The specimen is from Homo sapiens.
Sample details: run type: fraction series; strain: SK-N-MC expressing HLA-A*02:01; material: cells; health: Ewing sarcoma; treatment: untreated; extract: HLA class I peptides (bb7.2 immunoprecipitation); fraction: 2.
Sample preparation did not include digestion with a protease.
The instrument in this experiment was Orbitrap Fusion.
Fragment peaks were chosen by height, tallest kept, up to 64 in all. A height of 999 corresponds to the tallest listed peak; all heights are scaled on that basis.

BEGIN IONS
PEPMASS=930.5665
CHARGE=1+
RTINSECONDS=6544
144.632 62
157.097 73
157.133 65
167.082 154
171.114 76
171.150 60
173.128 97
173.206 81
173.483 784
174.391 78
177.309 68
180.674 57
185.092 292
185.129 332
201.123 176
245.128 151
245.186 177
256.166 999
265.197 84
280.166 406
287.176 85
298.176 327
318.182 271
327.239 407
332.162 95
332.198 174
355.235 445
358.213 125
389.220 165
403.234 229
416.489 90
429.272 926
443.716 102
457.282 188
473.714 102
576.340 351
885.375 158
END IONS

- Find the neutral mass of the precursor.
  That works out to 929.559 Da: (m/z − 1.00728) × 1.

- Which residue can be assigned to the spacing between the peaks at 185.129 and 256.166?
  The gap amounts to 71.037; the matching residue is alanine (A) at residue mass 71.037.

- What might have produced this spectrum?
  ALAVFPSLL
Confidence: confident, 98%

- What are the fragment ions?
  y2 (245.186), y4 (429.272), y5 (576.340), b2 (185.129), b3 (256.166), b4 (355.235), a2 (157.133), a4 (327.239), internal-PSL-H2O (280.166), internal-PSL (298.176), internal-AVF (318.182), internal-FPS (332.162)

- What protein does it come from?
  Importin subunit alpha-1 (KPNA2, P52292), residues 336 to 344.